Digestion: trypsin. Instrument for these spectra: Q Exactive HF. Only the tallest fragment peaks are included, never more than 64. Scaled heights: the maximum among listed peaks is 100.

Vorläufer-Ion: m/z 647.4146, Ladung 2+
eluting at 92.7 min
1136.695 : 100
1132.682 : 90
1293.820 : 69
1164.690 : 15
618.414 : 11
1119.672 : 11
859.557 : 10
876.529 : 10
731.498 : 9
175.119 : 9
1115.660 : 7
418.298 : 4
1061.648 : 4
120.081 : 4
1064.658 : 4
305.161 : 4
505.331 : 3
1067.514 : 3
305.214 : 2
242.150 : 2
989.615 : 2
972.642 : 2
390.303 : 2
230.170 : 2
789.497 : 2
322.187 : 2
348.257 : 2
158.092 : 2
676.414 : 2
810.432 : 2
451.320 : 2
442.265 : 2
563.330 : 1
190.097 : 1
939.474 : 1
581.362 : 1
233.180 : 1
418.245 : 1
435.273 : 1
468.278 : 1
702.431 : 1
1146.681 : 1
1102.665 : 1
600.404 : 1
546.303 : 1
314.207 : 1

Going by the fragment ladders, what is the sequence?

The 2+ precursor ion, m/z 647.4146, has neutral mass 1292.815 Da.

y ions: C-terminus first, starting mass water plus a proton (19.018):
y1 175.119: +156.101 = R
y2 322.187: +147.068 = F
y3 435.273: +113.086 = L/I
y4 563.330: +128.057 = Q
y5 676.414: +113.084 = L/I
y6 789.497: +113.083 = L/I
y7 876.529: +87.032 = S
Whole peptide (MH+) minus the last y ion: 417.29 = L/I with the terminal +304.21

b ladder, starting at 1.007 for a proton, read from the N-terminus:
b1 418.298: +417.291 = L/I with the terminal +304.21
b2 505.331: +87.033 = S
b3 618.414: +113.083 = L/I
b4 731.498: +113.084 = L/I
b5 859.557: +128.059 = Q
b6 972.642: +113.085 = L/I
Delta mass, final b ion to full peptide (MH+ minus water): 303.17 = a gap (could be F + R, in either order)

The matching sequence is [TMTpro]-ISLIQIFR, which has a calculated mass of 1292.814 Da. The ladders do not distinguish L from I.

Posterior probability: 0.99
Assignments:
precursor	1293.82
b3	618.41
b5	859.56
y7	876.53
b4	731.50
y1	175.12
b1	418.30
F immonium	120.08
y2-17	305.16
b2	505.33
cleaved tag	305.21
b6	972.64
a1	390.30
y6	789.50
y2	322.19
y1-17	158.09
y5	676.41
y4	563.33
y3-17	418.25
y3	435.27
b3-18	600.40
y4-17	546.30